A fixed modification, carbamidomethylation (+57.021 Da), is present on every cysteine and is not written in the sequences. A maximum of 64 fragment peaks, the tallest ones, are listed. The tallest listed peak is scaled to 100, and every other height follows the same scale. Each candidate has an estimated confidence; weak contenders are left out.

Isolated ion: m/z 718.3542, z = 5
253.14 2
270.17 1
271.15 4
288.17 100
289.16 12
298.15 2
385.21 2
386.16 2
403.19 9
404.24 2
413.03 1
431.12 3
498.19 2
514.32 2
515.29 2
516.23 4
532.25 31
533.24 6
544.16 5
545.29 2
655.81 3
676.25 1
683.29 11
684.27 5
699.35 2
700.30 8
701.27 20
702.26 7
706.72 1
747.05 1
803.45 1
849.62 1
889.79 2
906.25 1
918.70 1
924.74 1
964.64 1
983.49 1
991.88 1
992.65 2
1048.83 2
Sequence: no reliable match
Neutral mass: 3586.735 Da

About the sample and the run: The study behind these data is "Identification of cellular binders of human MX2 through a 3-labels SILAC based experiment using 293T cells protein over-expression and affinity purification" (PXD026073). Taxonomy: Homo sapiens. Recorded for this sample: strain: 293T; material: cell lysate; extract: streptavidin affinity purification. Digestion of the proteins employed trypsin. Run on LTQ Orbitrap Velos. MS2 resolution: low (0.5 m/z tolerance).